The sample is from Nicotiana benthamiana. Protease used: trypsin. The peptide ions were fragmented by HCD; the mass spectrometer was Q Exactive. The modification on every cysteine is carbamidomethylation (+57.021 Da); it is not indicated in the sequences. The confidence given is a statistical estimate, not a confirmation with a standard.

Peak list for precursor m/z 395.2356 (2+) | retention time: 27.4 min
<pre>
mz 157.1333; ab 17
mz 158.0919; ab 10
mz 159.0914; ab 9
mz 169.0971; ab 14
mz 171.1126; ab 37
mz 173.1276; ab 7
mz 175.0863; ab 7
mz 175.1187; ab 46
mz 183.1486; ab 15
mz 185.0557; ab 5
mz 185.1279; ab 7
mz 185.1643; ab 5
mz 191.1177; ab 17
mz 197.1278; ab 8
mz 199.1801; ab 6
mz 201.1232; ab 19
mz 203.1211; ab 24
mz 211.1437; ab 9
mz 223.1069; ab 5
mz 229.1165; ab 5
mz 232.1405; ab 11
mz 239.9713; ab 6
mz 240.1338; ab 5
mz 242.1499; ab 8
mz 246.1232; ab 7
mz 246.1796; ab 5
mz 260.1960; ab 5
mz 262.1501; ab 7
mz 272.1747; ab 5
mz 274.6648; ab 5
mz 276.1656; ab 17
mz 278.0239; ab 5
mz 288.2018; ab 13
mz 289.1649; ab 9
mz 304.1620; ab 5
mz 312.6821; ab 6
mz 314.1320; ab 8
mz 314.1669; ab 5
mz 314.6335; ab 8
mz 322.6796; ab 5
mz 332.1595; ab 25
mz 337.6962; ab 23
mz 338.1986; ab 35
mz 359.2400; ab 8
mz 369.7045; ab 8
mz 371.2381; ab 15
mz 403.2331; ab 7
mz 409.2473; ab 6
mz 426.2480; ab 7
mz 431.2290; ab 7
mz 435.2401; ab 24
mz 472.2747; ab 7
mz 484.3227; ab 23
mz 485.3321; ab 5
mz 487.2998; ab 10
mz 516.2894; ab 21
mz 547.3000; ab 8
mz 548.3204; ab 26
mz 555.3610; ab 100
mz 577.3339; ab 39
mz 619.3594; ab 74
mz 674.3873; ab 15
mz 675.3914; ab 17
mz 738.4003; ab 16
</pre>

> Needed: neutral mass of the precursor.
From (m/z − 1.00728) × 2 we get 788.457 Da.

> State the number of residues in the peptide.
A total of 7 residues.

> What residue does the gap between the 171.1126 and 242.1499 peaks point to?
Here the gap is 71.0373, a match for alanine (A) with its residue mass of 71.0371.

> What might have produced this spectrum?
GLALM[+15.9949]LR, almost certain, 98%

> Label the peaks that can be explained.
175.1187: y1 | 288.2018: y2 | 435.2401: y3 | 548.3204: y4 | 274.6648: y4++ | 619.3594: y5 | 171.1126: b2 | 242.1499: b3 | 158.0919: y1-NH3 | 371.2381: y3-CH4SO | 484.3227: y4-CH4SO | 555.3610: y5-CH4SO

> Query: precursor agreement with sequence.
The calculated value is m/z 395.2362, and the resulting error is -1.5 ppm.

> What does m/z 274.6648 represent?
That's y4++ at m/z 274.6648, in other words the last 4 residues (LMLR), charge 2+.

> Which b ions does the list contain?
b2 and b3.

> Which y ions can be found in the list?
y1, y2, y3, y4 and y5.